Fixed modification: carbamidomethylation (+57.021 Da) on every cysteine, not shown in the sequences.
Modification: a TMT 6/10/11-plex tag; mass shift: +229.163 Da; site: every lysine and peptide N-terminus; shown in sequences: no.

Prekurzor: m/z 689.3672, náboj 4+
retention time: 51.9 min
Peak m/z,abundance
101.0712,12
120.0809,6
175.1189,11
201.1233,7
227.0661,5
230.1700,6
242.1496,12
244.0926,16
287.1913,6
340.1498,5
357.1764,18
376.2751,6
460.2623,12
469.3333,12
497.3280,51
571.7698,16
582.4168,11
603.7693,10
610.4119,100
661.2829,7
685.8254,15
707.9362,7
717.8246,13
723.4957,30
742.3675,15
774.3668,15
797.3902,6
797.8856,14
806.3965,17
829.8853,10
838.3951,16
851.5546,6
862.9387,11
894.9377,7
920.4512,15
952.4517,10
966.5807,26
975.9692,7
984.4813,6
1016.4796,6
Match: GPILLQDIQLLDEM[Oxidation]AHFDRER
Reliability: 98%
Elemental formula: C118[13C]4H197N32[15N]O37S | Bonds covered: 13 of 20 | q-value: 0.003 | Precursor neutral mass: 2753.440 Da
Fragment ions: 101.0712 = imm Q, 120.0809 = imm F, 175.1189 = y1, 230.1700 = cleaved tag, 242.1496 = internal LQ, 244.0926 = internal QD, 287.1913 = b1, 357.1764 = internal LQD, 460.2623 = y3, 469.3333 = a3, 497.3280 = b3, 571.7698 = y9-CH4SO^2+, 582.4168 = a4, 603.7693 = y9^2+, 610.4119 = b4, 661.2829 = y10^2+, 685.8254 = y11-CH4SO^2+, 717.8246 = y11^2+, 723.4957 = b5, 742.3675 = y12-CH4SO^2+, 774.3668 = y12^2+, 806.3965 = y13-CH4SO^2+, 829.8853 = y13-NH3^2+, 838.3951 = y13^2+, 851.5546 = b6, 862.9387 = y14-CH4SO^2+, 894.9377 = y14^2+, 920.4512 = y15-CH4SO^2+, 952.4517 = y15^2+, 966.5807 = b7, 984.4813 = y16-CH4SO^2+, 1016.4796 = y16^2+

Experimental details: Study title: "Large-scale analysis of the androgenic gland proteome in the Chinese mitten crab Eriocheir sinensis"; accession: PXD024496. The sample was sourced from Eriocheir sinensis. Proteome profiling of the androgenic gland of the Chinese mitten crab, part of a genome project that combined multiple omics to study sexual development. Androgenic gland samples from three crabs were analysed with no experimental groups. The proteins had been digested by trypsin. MS/MS on Q Exactive HF, fragmentation by HCD.